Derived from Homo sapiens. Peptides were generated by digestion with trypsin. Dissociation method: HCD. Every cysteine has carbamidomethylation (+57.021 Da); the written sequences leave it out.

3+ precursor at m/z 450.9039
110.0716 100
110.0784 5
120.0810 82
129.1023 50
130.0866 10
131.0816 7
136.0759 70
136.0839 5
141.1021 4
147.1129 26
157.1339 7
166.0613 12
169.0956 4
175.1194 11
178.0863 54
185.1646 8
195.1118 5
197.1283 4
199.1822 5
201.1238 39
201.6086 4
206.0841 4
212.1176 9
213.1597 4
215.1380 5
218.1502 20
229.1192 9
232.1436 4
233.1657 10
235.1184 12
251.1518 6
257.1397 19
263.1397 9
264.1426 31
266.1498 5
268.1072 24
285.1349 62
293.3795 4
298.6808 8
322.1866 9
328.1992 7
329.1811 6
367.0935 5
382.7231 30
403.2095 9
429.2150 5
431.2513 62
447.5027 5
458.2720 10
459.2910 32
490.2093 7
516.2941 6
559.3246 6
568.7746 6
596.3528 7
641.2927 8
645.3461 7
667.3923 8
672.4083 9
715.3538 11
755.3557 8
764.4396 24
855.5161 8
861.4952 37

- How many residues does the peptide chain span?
  11 residues in total.

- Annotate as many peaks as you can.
  147.1129 → y1
218.1502 → y2
459.2910 → y4
596.3528 → y5
298.6808 → y5(2+)
667.3923 → y6
764.4396 → y7
382.7231 → y7(2+)
861.4952 → y8
431.2513 → y8(2+)
206.0841 → b1
490.2093 → b3
755.3557 → b6
129.1023 → y1-H2O
130.0866 → y1-NH3
201.1238 → y2-NH3
328.1992 → y3-H2O
329.1811 → y3-NH3
178.0863 → a1
141.1021 → int. PA-CO
169.0956 → int. PA
195.1118 → int. PP
235.1184 → int. HP
251.1518 → int. HL
257.1397 → int. FH-CO
266.1498 → int. PPA
285.1349 → int. FH
322.1866 → int. AHL
403.2095 → int. HPPA
516.2941 → int. PPAHL
110.0716 → immonium H
120.0810 → immonium F
136.0759 → immonium Y

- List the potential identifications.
  (+42.01)-YFHPPAHLQAK - secure

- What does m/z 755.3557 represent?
  m/z: 755.3557 | Ion: b6 | Description: the first 6 residues (YFHPPA), charge 1+